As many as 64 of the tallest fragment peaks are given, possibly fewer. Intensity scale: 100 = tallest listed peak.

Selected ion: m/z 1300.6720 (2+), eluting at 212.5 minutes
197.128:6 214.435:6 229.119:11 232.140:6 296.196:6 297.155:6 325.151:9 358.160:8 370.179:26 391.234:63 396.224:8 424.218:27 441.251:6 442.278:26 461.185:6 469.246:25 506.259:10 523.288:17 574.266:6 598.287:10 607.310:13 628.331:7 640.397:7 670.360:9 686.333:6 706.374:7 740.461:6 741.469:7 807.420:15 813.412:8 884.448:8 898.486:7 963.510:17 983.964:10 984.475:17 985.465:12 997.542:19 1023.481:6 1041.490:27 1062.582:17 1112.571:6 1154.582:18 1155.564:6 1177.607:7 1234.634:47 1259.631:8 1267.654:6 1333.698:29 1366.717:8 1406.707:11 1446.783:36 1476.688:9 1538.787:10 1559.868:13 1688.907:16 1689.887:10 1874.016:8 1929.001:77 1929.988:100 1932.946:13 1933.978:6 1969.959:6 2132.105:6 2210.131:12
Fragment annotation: 391.234: y3, 506.259: y4, 607.310: y5, 706.374: y6, 807.420: y7, 963.510: y9, 1062.582: y10, 1177.607: y11, 1234.634: y12, 1333.698: y13, 1446.783: y14, 1559.868: y15, 1688.907: y16, 1874.016: y18, 2132.105: y20, 370.179: b3, 469.246: b4, 598.287: b5, 1041.490: b9, 1154.582: b10, 1267.654: b11, 1366.717: b12, 1538.787: b14, 997.542: b19^2, 2210.131: b21, 1023.481: b9-H2O, 1406.707: b13-NH3, 441.251: a4, 229.119: internal-VE, 358.160: internal-VEE
Best hit: C[Pyro-carbamidomethyl]IIVEEGKEILVGDVGVTVTDPFK
Chance of being right: 0.70

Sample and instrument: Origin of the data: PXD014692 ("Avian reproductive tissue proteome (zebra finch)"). The material is from Taeniopygia guttata. Recorded for this sample: run type: fraction series; extract: RIPA buffer protein extract, SDS-PAGE in-gel tryptic digest. Protease for the digest: trypsin. Instrument used: Q Exactive. Fragmentation used: HCD.